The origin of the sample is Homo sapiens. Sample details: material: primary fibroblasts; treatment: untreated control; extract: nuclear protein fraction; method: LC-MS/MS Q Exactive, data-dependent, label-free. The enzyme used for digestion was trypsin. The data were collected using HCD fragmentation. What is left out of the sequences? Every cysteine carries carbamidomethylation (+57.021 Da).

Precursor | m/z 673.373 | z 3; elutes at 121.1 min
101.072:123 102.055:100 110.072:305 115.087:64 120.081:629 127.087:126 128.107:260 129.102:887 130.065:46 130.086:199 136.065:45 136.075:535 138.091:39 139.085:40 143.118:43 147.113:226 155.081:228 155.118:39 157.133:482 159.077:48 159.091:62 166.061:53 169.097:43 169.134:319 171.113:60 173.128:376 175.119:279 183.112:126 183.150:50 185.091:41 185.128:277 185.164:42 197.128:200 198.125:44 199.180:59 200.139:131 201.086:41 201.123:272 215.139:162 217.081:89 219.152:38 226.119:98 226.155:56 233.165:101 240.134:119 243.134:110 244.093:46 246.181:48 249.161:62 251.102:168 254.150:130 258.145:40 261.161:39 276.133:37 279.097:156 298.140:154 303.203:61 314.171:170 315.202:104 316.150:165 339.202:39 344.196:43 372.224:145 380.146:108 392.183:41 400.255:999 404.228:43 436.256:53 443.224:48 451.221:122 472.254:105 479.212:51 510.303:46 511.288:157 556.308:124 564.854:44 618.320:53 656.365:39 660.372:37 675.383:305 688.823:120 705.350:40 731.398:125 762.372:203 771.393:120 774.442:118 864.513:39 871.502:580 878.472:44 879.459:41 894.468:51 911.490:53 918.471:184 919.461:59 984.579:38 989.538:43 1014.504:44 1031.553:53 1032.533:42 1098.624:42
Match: VTDYIAEKNLPVFQPGVK
Reliability: 99%
Next best: none found
Mods: none
Formula: C94H148N22O27
Share of listed intensity explained: 51%
Protein: Exocyst complex component 7 (EXOC7, Q9UPT5)
Order not shown by the fragments: V1-T2, I5-K8, F13-Q14
Fragment matches:
  101.072 imm Q
  102.055 imm E
  120.081 imm F
  129.102 y(1)-H2O
  130.086 y(1)-NH3
  136.075 imm Y
  147.113 y(1)
  173.128 a(2)
  183.112 b(2)-H2O
  201.123 b(2)
  246.181 y(2)
  254.150 int. PGV
  298.140 b(3)-H2O
  303.203 y(3)
  314.171 int. IAE
  316.150 b(3)
  344.196 int. PVF
  380.146 int. TDY
  392.183 int. DYI
  400.255 y(4)
  436.256 y(8)++
  443.224 int. AEKN
  451.221 a(4)
  472.254 int. PVFQ
  479.212 b(4)
  511.288 y(5)-NH3
  675.383 y(6)
  774.442 y(7)
  871.502 y(8)
  984.579 y(9)
  1098.624 y(10)